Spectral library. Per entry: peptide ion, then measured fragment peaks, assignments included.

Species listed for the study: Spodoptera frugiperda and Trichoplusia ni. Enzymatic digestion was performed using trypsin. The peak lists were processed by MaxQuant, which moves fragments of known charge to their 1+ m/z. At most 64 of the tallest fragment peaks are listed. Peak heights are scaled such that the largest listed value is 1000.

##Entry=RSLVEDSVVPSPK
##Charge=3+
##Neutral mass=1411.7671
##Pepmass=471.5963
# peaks
ion at 120.080, 40;
ion at 129.102, 68 (y1-H2O);
ion at 130.049, 59;
ion at 130.086, 47 (y1-NH3);
ion at 136.076, 44;
ion at 138.356, 43;
ion at 141.509, 41;
ion at 143.118, 94;
ion at 147.113, 100 (y1);
ion at 147.389, 68;
ion at 159.113, 62;
ion at 173.131, 43;
ion at 175.120, 67;
ion at 185.092, 75 (internal-PS);
ion at 213.091, 45;
ion at 214.629, 168 (y4 2+);
ion at 226.156, 69 (y2-H2O);
ion at 227.066, 61;
ion at 242.303, 48;
ion at 244.166, 727 (y2);
ion at 246.181, 69;
ion at 331.199, 213 (y3);
ion at 341.182, 69;
ion at 342.963, 51;
ion at 357.224, 428 (b3);
ion at 367.300, 48;
ion at 375.216, 72;
ion at 385.253, 70;
ion at 410.241, 320 (y4-H2O);
ion at 412.236, 58;
ion at 412.715, 51;
ion at 428.248, 1000 (y4);
ion at 456.293, 666 (b4);
ion at 498.341, 159;
ion at 527.321, 891 (y5);
ion at 558.555, 55;
ion at 585.333, 426 (b5);
ion at 626.390, 90 (y6);
ion at 700.365, 776 (b6);
ion at 713.422, 84 (y7);
ion at 769.386, 413 (b7-H2O);
ion at 787.395, 790 (b7);
ion at 803.488, 56;
ion at 828.450, 79 (y8);
ion at 829.455, 79 (y8 isotope);
ion at 858.470, 195 (a8);
ion at 869.441, 66 (b8-NH3);
ion at 886.466, 532 (b8)
Posterior probability: 99%

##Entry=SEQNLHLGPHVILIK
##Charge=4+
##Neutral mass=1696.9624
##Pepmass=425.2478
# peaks
ion at 120.081, 275;
ion at 126.055, 296;
ion at 129.066, 101;
ion at 129.103, 671 (y1-H2O);
ion at 130.086, 599 (y1-NH3);
ion at 147.113, 933 (y1);
ion at 154.050, 350;
ion at 169.098, 72;
ion at 171.077, 381;
ion at 181.060, 139;
ion at 185.055, 112;
ion at 189.087, 1000 (a2);
ion at 199.180, 103;
ion at 201.124, 261;
ion at 217.083, 289 (b2);
ion at 223.156, 98;
ion at 226.119, 102;
ion at 227.176, 97;
ion at 229.119, 75;
ion at 233.165, 125;
ion at 241.081, 96;
ion at 251.151, 117;
ion at 260.103, 70;
ion at 260.197, 364 (y2);
ion at 262.142, 76;
ion at 283.677, 80;
ion at 312.118, 89;
ion at 361.195, 118;
ion at 373.281, 209 (y3);
ion at 376.243, 88 (y10 3+);
ion at 410.279, 120 (y7 2+);
ion at 434.266, 96;
ion at 435.248, 72;
ion at 438.786, 137 (y8 2+);
ion at 440.236, 246;
ion at 475.770, 81;
ion at 476.225, 91;
ion at 486.367, 256 (y4);
ion at 489.772, 93;
ion at 496.234, 89;
ion at 498.772, 99;
ion at 510.003, 71;
ion at 547.298, 81;
ion at 554.286, 94;
ion at 555.310, 73;
ion at 557.281, 133 (b10 2+);
ion at 563.855, 75 (y10 2+);
ion at 590.332, 348;
ion at 617.376, 107;
ion at 646.329, 89;
ion at 703.424, 114;
ion at 717.378, 75;
ion at 754.430, 73;
ion at 819.548, 87 (y7);
ion at 852.452, 442;
ion at 876.565, 276 (y8);
ion at 880.448, 591;
ion at 979.514, 616;
ion at 989.643, 177;
ion at 989.655, 115 (y9);
ion at 1008.506, 206;
ion at 1091.599, 376;
ion at 1147.639, 75;
ion at 1464.872, 554 (y13-NH3)
Posterior probability: 99%

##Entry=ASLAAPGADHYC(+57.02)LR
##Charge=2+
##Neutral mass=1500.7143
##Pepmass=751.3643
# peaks
ion at 136.076, 10 (immonium Y);
ion at 147.389, 13;
ion at 147.413, 35;
ion at 147.426, 10;
ion at 175.119, 31 (y1);
ion at 254.150, 106 (b3-H2O);
ion at 272.160, 85 (b3);
ion at 279.097, 12;
ion at 283.139, 13;
ion at 298.178, 13;
ion at 315.203, 13 (a4);
ion at 325.188, 37 (b4-H2O);
ion at 343.197, 81 (b4);
ion at 369.215, 29;
ion at 386.239, 29;
ion at 396.225, 11 (b5-H2O);
ion at 408.141, 12;
ion at 611.301, 27 (y4);
ion at 615.790, 11 (y11 2+);
ion at 748.356, 159 (y5);
ion at 863.388, 13 (y6);
ion at 916.408, 34 (y7-H2O);
ion at 980.411, 16;
ion at 991.446, 78 (y8);
ion at 992.437, 24;
ion at 1071.475, 39 (y9-NH3);
ion at 1088.495, 1000 (y9);
ion at 1090.511, 11;
ion at 1159.533, 179 (y10);
ion at 1230.583, 43 (y11);
ion at 1231.563, 28;
ion at 1245.636, 11
Posterior probability: 99%

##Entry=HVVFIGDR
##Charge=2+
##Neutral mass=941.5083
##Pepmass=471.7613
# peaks
ion at 138.067, 24;
ion at 158.093, 12 (y1-NH3);
ion at 164.119, 41;
ion at 175.119, 115 (y1);
ion at 192.114, 17;
ion at 209.140, 485 (a2);
ion at 237.135, 270 (b2);
ion at 247.144, 27 (internal-VF);
ion at 318.193, 99 (b3-H2O);
ion at 330.141, 37 (y3-NH3);
ion at 336.204, 42 (b3);
ion at 346.216, 19;
ion at 347.167, 30 (y3);
ion at 443.225, 34 (y4-NH3);
ion at 460.252, 40 (y4);
ion at 483.273, 20 (b4);
ion at 590.296, 19 (y5-NH3);
ion at 607.321, 207 (y5);
ion at 689.365, 18 (y6-NH3);
ion at 696.386, 12;
ion at 706.389, 1000 (y6);
ion at 805.458, 426 (y7);
ion at 815.440, 13;
ion at 836.443, 12;
ion at 924.506, 13;
ion at 942.517, 161 (parent)
Posterior probability: 99%

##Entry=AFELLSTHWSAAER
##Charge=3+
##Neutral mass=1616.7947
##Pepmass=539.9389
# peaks
ion at 120.081, 526 (immonium F);
ion at 175.119, 97 (y1);
ion at 178.210, 38;
ion at 178.242, 22;
ion at 191.118, 852 (a2);
ion at 197.127, 28;
ion at 199.180, 50 (internal-LL-CO);
ion at 201.088, 11 (internal-AE);
ion at 201.123, 12 (internal-LS);
ion at 211.119, 12 (internal-TH-CO);
ion at 215.139, 132 (internal-EL-CO);
ion at 219.113, 386 (b2);
ion at 225.123, 25 (internal-EL-H2O);
ion at 227.176, 26 (internal-LL);
ion at 239.114, 46 (internal-TH);
ion at 243.134, 145 (internal-EL);
ion at 249.124, 77 (internal-FE-CO);
ion at 277.119, 104 (internal-FE);
ion at 282.119, 11;
ion at 290.125, 13;
ion at 301.058, 59;
ion at 304.162, 13 (y2);
ion at 308.136, 11 (internal-STH-H2O);
ion at 324.146, 32 (internal-HW);
ion at 326.146, 47 (internal-STH);
ion at 348.156, 185 (b3);
ion at 356.219, 34 (internal-ELL);
ion at 375.199, 42 (y3);
ion at 390.202, 45 (internal-FEL);
ion at 411.234, 14;
ion at 419.035, 21;
ion at 439.233, 31 (internal-LSTH);
ion at 446.236, 75 (y4);
ion at 461.240, 30 (b4);
ion at 470.223, 12 (y8-H2O 2+);
ion at 507.107, 14;
ion at 513.745, 24 (y9-H2O 2+);
ion at 533.269, 403 (y5);
ion at 618.329, 10;
ion at 625.308, 17;
ion at 626.828, 29 (y11-H2O 2+);
ion at 627.322, 25 (y11-NH3 2+);
ion at 635.359, 10;
ion at 663.344, 28;
ion at 681.359, 24;
ion at 682.352, 45;
ion at 702.335, 13;
ion at 719.348, 838 (y6);
ion at 720.217, 12;
ion at 773.881, 19 (y13 2+);
ion at 774.390, 39;
ion at 856.406, 826 (y7);
ion at 957.455, 390 (y8);
ion at 1008.471, 23;
ion at 1026.497, 11;
ion at 1044.486, 1000 (y9);
ion at 1046.504, 56;
ion at 1096.539, 11;
ion at 1139.558, 42 (y10-H2O);
ion at 1157.571, 810 (y10);
ion at 1270.655, 583 (y11);
ion at 1364.678, 19;
ion at 1381.687, 488 (y12-H2O);
ion at 1399.697, 667 (y12)
Posterior probability: 99%